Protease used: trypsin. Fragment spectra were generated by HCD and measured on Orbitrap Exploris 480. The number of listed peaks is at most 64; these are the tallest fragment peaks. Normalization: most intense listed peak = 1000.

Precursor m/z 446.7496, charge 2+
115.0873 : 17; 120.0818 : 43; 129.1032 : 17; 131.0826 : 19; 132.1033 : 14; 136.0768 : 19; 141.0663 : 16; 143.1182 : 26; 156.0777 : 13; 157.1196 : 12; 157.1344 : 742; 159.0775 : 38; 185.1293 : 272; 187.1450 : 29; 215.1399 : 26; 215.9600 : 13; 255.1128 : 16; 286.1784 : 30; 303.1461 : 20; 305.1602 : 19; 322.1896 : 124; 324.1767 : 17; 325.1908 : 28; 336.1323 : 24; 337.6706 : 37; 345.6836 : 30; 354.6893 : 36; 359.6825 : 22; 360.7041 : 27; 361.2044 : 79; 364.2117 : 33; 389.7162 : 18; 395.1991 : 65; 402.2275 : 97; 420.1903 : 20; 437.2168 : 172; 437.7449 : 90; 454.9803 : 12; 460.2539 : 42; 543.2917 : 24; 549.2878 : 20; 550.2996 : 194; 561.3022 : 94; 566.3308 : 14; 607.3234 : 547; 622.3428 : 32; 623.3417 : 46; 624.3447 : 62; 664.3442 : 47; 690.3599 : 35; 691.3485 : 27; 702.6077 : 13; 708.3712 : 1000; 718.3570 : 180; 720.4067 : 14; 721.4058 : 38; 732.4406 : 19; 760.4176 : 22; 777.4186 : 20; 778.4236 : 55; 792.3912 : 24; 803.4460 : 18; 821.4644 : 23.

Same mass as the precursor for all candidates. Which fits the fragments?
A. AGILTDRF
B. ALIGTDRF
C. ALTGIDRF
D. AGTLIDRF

The answer is C, ALTGIDRF.

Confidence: 0.99
Labelled peaks: 708.3712 y(6), 157.1344 a(2), 607.3234 y(5), 185.1293 b(2), 550.2996 y(4), 437.2168 y(3), 322.1896 y(2), 402.2275 y(7)-H2O++, 437.7449 precursor-H2O++, 120.0818 immonium F, 159.0775 TG internal, 354.6893 y(6)++, 690.3599 y(6)-H2O, 364.2117 b(7)++, 286.1784 b(3), 345.6836 y(6)-H2O++, 187.1450 LT-CO internal, 325.1908 b(4)-H2O, 691.3485 y(6)-NH3, 215.1399 LT internal, 821.4644 y(7), 420.1903 y(3)-NH3, 131.0826 TG-CO internal, 305.1602 y(2)-NH3, 803.4460 y(7)-H2O, 141.0663 TG-H2O internal